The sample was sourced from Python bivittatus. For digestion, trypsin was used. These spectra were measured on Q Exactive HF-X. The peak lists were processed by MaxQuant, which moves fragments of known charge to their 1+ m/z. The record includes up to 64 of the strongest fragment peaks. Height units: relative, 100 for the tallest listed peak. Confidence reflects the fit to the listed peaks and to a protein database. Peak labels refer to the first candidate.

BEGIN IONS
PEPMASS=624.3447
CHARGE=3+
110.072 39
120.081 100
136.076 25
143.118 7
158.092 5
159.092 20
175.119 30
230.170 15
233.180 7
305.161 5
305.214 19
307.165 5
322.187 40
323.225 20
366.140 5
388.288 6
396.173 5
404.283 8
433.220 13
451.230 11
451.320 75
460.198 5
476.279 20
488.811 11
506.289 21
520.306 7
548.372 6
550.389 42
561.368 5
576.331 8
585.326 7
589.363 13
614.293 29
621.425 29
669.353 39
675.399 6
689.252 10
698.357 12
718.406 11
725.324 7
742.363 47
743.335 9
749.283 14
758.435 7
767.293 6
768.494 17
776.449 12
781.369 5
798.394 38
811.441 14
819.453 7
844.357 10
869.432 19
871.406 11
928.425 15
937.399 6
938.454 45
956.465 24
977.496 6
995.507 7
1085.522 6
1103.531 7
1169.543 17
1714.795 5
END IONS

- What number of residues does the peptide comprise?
  Peptide length = 11 residues.

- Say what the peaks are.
  - Imm-F, 120.081
- Imm-Y, 136.076
- cleaved tag, 305.214
- y1, 451.320
- b2, 506.289
- y2, 550.389
- y3, 621.425
- b3, 669.353
- y4, 768.494
- b4-NH3, 781.369
- b4, 798.394
- b5, 869.432
- b6-H2O, 938.454
- b6, 956.465
- b7-H2O, 1085.522
- b7, 1103.531

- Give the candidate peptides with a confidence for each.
  [TMTpro]-SNYEASFFAVK[TMTpro]
Chance of being right: 99%
Other contenders: none in contention

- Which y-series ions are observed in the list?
  y1, y2, y3 and y4.

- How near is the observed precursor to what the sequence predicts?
  Taking 624.3447 as the calculated m/z, the error equals 0.0 ppm.

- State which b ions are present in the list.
  b2, b3, b4, b5, b6 and b7.

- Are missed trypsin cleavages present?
  Missed cleavages: none.